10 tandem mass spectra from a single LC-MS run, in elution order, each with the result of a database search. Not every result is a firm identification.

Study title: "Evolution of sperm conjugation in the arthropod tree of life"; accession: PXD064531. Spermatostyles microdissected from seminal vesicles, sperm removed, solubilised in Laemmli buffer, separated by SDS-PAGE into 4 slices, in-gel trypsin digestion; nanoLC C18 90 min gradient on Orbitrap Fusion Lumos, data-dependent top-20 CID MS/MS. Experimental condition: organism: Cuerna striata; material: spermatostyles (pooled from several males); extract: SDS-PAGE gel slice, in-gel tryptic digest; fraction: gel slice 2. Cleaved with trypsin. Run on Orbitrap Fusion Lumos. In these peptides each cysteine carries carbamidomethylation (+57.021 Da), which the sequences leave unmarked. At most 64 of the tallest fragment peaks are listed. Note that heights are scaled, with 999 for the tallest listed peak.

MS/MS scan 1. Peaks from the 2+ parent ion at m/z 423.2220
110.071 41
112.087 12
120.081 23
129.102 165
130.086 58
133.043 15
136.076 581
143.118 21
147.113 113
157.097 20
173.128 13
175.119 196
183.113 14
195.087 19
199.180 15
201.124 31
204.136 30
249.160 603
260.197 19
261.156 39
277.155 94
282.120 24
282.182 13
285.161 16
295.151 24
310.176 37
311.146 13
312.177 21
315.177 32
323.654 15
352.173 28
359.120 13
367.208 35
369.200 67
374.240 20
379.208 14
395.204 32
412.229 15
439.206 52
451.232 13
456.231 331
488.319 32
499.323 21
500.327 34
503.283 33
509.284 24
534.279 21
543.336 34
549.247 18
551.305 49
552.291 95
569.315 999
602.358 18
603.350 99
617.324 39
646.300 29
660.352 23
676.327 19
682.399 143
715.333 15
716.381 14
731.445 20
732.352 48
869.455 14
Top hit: LDNELGGK, probability 90%
Formula: C35H60N10O14
Theoretical neutral mass: 844.4290 Da
Ion assignments:
m/z 129.102: y1-H2O
m/z 147.113: y1
m/z 130.086: y1-NH3
m/z 732.352: y7
m/z 261.156: y3
m/z 617.324: y6
m/z 503.283: y5
m/z 201.124: a2
m/z 204.136: y2
m/z 374.240: y4
m/z 715.333: y7-NH3

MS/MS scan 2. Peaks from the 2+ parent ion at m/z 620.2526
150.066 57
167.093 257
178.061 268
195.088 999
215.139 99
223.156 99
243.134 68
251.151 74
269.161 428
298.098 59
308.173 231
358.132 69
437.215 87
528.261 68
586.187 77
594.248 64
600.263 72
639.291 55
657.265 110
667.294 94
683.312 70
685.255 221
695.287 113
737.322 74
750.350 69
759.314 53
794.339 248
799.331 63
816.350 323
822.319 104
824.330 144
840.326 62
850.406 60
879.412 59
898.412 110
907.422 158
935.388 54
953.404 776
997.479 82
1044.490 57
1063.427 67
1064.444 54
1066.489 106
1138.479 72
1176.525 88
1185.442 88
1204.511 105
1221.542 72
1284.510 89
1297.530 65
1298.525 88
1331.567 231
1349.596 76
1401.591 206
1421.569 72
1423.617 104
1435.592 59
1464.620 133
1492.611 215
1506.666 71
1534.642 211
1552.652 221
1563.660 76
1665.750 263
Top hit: TGQEEMEEMR, probability 60%
Ion assignments:
m/z 824.330: y6
m/z 695.287: y5
m/z 1063.427: y8-H2O

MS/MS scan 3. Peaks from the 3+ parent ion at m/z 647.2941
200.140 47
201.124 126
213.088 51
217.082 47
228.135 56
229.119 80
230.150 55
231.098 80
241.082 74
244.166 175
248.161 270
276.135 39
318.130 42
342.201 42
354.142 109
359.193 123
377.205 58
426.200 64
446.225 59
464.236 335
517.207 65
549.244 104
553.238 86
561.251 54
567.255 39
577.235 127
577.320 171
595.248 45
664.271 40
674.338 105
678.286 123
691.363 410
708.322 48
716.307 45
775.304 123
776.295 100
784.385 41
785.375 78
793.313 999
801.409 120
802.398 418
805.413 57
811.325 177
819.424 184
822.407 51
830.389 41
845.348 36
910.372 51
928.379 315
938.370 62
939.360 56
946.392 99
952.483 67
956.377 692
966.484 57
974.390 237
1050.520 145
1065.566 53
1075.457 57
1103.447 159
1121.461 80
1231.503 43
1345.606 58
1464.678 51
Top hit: EEAQHTDYFQNLSETK, probability 99%
Formula: C83H122N22O32
Theoretical neutral mass: 1938.8595 Da
Ion assignments:
m/z 793.313: b7-H2O
m/z 956.377: b8-H2O
m/z 802.398: y7-NH3
m/z 691.363: y6
m/z 464.236: y4
m/z 248.161: y2
m/z 974.390: b8
m/z 819.424: y7
m/z 811.325: b7
m/z 577.320: y5
m/z 1103.447: b9-H2O
m/z 577.235: b5-H2O
m/z 201.124: int LS
m/z 359.193: y3-H2O
m/z 678.286: b6-H2O
m/z 801.409: y7-H2O
m/z 354.142: int HTD
m/z 674.338: y6-NH3
m/z 946.392: a8
m/z 553.238: int YFQN
m/z 231.098: a2
m/z 1121.461: b9
m/z 241.082: b2-H2O
m/z 517.207: int HTDY
m/z 446.225: y4-H2O
m/z 377.205: y3
m/z 966.484: y8
m/z 228.135: int NL
m/z 230.150: y2-H2O
m/z 1464.678: y12-H2O
m/z 200.140: int NL-CO
m/z 217.082: int TD
m/z 595.248: b5
m/z 1231.503: b10-H2O
m/z 318.130: int SET
m/z 276.135: int FQ
m/z 567.255: a5

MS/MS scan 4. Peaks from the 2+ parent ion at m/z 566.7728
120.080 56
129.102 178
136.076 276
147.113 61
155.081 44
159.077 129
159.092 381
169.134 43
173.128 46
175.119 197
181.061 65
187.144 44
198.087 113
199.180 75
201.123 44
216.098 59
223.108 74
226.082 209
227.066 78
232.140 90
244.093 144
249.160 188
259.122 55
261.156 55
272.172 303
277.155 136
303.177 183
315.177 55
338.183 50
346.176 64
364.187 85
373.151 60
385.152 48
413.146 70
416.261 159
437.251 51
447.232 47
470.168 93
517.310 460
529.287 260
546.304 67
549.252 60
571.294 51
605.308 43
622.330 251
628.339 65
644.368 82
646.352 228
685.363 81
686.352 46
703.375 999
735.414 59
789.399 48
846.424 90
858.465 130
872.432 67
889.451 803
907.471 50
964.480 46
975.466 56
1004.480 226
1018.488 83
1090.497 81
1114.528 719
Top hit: QDWGETLAGR, probability 99%
Formula: C48H73N15O17
Theoretical neutral mass: 1131.5309 Da
Ion assignments:
m/z 703.375: y7
m/z 889.451: y8
m/z 517.310: y5
m/z 159.092: imm W
m/z 646.352: y6
m/z 1004.480: y9
m/z 226.082: b2-H2O
m/z 175.119: y1
m/z 303.177: y3
m/z 416.261: y4
m/z 244.093: b2
m/z 470.168: b4-NH3
m/z 232.140: y2
m/z 685.363: y7-H2O
m/z 227.066: b2-NH3
m/z 413.146: b3-NH3
m/z 872.432: y8-NH3
m/z 628.339: y6-H2O
m/z 373.151: int WGE
m/z 216.098: a2
m/z 686.352: y7-NH3
Probable second peptide in the scan: YSEVKDEGPYPWAR, charge 3, m/z 566.27; its peaks: y4 529.287, y6 789.399, y7 846.424, y8 975.466, y9 1090.497

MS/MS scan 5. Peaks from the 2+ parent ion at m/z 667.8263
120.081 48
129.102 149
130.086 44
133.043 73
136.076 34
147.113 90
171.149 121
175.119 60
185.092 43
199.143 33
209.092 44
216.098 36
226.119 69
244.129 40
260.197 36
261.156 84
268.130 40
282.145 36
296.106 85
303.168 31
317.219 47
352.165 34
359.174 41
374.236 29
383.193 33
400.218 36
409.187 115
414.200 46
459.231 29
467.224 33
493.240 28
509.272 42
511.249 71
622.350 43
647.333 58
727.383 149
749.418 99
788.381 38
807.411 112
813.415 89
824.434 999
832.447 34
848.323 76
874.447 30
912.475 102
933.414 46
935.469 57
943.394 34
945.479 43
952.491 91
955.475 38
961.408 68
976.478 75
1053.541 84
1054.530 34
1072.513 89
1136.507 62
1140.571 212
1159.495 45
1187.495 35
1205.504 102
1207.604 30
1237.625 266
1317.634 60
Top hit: VVCYGTTM[Oxidation]FLK, probability 90%
Formula: C60H95N13O17S2
Theoretical neutral mass: 1333.6410 Da
Ion assignments:
m/z 129.102: y1-H2O
m/z 171.149: a2
m/z 912.475: y8-CH4SO
m/z 749.418: y7-CH4SO
m/z 147.113: y1
m/z 813.415: y7
m/z 1072.513: y9-CH4SO
m/z 976.478: y8
m/z 133.043: imm C(cam)
m/z 1136.507: y9
m/z 120.081: imm F
m/z 130.086: y1-NH3
m/z 359.174: b3
m/z 260.197: y2
m/z 136.076: imm Y
m/z 199.143: b2

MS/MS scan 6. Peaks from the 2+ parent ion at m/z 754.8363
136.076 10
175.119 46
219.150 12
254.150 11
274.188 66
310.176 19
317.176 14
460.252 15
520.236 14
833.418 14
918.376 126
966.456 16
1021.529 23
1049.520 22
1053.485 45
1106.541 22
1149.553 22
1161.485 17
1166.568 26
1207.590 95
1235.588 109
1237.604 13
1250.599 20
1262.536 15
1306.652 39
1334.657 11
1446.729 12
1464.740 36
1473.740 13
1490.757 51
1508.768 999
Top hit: VFTGWPGEDSEER, probability 90%
Formula: C66H93N17O24
Theoretical neutral mass: 1507.6579 Da
Ion assignments:
m/z 918.376: y8
m/z 175.119: y1
m/z 1161.485: y10
m/z 1262.536: y11
m/z 520.236: y4
m/z 219.150: a2
Probable second peptide in the scan: LSAALSYQEELER, charge 2, m/z 754.89; its peaks: y7 966.456, y8 1053.485, y9 1166.568, y10 1237.604

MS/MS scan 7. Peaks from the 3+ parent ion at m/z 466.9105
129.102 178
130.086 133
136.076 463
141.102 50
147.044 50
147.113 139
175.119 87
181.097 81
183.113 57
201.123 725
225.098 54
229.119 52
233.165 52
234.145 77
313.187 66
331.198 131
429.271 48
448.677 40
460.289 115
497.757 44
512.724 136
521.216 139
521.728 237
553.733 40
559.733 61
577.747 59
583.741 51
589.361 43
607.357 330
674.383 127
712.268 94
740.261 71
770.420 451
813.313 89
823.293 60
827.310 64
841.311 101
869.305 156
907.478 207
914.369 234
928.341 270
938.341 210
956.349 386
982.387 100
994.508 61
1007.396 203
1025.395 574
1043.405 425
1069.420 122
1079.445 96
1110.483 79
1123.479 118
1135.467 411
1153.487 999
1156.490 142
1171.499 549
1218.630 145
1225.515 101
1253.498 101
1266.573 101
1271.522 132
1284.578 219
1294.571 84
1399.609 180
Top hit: YQLSHYFATLR, probability 99%
Formula: C66H95N17O17
Theoretical neutral mass: 1397.7092 Da
Ion assignments:
m/z 136.076: imm Y
m/z 770.420: y6
m/z 607.357: y5
m/z 907.478: y7
m/z 1218.630: y10-NH3
m/z 460.289: y4
m/z 175.119: y1
m/z 994.508: y8
m/z 497.757: y8++

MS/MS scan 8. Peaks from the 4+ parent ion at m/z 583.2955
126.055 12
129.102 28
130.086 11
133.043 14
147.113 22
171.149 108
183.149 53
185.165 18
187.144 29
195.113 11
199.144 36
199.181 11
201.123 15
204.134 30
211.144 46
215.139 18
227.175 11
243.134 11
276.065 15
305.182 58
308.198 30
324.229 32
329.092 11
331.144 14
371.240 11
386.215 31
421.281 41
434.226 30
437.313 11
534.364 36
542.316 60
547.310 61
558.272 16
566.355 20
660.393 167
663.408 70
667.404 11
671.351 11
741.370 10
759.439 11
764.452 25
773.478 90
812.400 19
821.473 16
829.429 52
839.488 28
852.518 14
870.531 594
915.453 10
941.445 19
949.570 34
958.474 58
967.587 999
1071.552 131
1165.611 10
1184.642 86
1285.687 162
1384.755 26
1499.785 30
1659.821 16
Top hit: LVQCGLCDVTILEATDRPGGR, probability 99%
Formula: C96H164N30O33S2
Theoretical neutral mass: 2329.1519 Da
Ion assignments:
m/z 1285.687: y12
m/z 1071.552: y10
m/z 1184.642: y11
m/z 542.316: y5
m/z 958.474: y9
m/z 829.429: y8
m/z 386.215: y4
m/z 1499.785: y14
m/z 1384.755: y13
m/z 812.400: y8-NH3
m/z 941.445: y9-NH3
m/z 185.165: a2
m/z 1659.821: y15
m/z 558.272: b5
m/z 331.144: int CGL
m/z 133.043: imm C(cam)
m/z 671.351: b6
m/z 915.453: y17++
m/z 741.370: y7-NH3

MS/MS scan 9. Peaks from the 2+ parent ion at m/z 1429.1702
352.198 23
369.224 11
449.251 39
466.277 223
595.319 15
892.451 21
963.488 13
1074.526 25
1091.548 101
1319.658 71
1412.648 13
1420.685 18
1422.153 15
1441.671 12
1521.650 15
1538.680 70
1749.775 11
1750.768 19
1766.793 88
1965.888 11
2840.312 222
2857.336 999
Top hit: RNQQFQSSWGFGDLDQAPAEEPPPR, probability 90%
Formula: C125H181N37O41
Theoretical neutral mass: 2856.3216 Da
Ion assignments:
m/z 2857.336: prec
m/z 466.277: y4
m/z 1091.548: y10
m/z 1766.793: b15
m/z 1319.658: y12
m/z 1538.680: b13
m/z 449.251: y4-NH3
m/z 1074.526: y10-NH3
m/z 352.198: y3-NH3
m/z 892.451: y8
m/z 1750.768: b15-NH3 M+1
m/z 595.319: y5
m/z 1521.650: b13-NH3
m/z 963.488: y9
m/z 1965.888: b17
m/z 369.224: y3
m/z 1749.775: b15-NH3

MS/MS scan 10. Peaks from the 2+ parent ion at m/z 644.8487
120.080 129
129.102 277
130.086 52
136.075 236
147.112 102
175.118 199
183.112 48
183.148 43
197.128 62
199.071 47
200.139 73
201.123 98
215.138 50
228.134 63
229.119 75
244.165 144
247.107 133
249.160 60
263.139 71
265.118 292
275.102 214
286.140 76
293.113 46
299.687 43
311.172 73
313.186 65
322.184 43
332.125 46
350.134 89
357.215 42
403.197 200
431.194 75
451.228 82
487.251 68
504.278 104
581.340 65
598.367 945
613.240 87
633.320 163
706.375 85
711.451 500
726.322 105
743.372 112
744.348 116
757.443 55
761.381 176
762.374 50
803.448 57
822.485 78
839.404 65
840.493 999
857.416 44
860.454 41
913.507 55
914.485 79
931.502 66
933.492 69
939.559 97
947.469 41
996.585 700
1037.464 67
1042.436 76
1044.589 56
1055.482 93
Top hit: EYGVELPVNLR, probability 99%
Formula: C58H93N15O18
Theoretical neutral mass: 1287.6823 Da
Ion assignments:
m/z 840.493: y7
m/z 598.367: y5
m/z 996.585: y9
m/z 711.451: y6
m/z 265.118: a2
m/z 136.075: imm Y
m/z 275.102: b2-H2O
m/z 175.118: y1
m/z 201.123: int VE-CO
m/z 939.559: y8
m/z 350.134: b3
m/z 822.485: y7-H2O
m/z 286.140: int GVE
m/z 229.119: int VE
m/z 431.194: b4-H2O
m/z 200.139: int NL-CO
m/z 311.172: int PVN
m/z 581.340: y5-NH3
m/z 228.134: int NL
m/z 197.128: int PV
m/z 293.113: b2
m/z 332.125: b3-H2O
m/z 299.687: y5++